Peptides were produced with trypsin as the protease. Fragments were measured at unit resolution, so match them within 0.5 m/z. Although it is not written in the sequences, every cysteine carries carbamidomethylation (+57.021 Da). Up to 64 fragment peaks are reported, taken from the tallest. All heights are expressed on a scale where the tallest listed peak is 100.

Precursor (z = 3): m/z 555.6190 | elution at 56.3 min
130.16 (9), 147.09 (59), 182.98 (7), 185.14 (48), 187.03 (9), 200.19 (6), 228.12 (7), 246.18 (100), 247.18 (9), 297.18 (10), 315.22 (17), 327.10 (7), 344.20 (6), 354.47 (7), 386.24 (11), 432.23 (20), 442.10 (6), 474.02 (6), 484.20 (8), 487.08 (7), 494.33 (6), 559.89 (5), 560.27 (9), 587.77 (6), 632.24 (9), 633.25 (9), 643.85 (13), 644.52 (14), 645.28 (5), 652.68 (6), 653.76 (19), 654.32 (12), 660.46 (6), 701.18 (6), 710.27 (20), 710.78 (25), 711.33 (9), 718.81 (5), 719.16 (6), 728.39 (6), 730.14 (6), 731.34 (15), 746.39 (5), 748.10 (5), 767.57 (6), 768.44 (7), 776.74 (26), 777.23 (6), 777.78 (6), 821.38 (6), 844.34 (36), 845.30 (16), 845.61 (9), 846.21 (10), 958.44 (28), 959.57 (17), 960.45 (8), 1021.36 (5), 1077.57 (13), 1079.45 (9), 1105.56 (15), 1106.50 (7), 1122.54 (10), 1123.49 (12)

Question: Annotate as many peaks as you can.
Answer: 130.16: y1-NH3, 147.09: y1, 185.14: a2, 228.12: y2-H2O, 246.18: y2, 344.20: y3-NH3, 432.23: y4, 484.20: b4, 560.27: y5, 643.85: b11-H2O^2, 660.46: y11-H2O^2, 710.78: b12^2, 776.74: y13^2, 821.38: y7, 844.34: b7, 845.30: b7 M+1, 958.44: b8, 959.57: b8 M+1, 1105.56: b9, 1106.50: b9 M+1

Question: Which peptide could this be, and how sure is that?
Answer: LVDRNMDNFKADVK (99%)

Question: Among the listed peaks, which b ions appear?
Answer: b4, b7, b8, b9 and b12.

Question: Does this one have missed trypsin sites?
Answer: The peptide has 2, after R4 and K10.

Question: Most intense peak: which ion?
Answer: Ion: y2. m/z: 246.18. Corresponds to the last 2 residues (VK), charge 1+.

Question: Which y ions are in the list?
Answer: y1, y2, y4, y5, y7 and y13.